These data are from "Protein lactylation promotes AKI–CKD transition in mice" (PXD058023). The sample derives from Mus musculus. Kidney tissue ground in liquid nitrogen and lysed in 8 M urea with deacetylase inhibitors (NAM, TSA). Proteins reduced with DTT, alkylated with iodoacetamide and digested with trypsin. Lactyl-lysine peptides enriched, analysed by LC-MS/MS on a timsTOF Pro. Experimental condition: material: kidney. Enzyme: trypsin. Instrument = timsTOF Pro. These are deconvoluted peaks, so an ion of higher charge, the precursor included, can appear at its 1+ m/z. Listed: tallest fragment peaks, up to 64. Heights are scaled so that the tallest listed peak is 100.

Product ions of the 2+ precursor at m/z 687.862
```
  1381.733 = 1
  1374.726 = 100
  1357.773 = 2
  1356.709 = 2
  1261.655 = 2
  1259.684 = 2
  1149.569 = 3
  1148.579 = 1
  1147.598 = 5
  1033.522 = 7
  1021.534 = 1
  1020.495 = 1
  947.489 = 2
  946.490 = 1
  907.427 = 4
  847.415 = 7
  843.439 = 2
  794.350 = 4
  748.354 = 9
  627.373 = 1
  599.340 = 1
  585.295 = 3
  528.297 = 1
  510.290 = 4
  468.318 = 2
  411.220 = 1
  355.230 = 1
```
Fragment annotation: {"y5": 748.354, "y6": 847.415, "y8": 1033.522, "b5-H2O": 510.290, "y4": 585.295, "y10": 1259.684, "b6": 627.373, "b5": 528.297, "b4-H2O": 411.220, "y7": 946.490}
Matches:
* DLLSVVYIC[Carbamidomethyl]HR | very high
PTMs: carbamidomethylation on C9 | Theoretical neutral mass: 1373.7126 Da | Intensity explained: 22% | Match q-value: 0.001 | From protein: Neurobeachin like 1 (Nbeal1, E9PYP2) | Position in protein: 1220-1230 | Organism: Mus musculus | Residues whose order the peaks leave open: I8-R11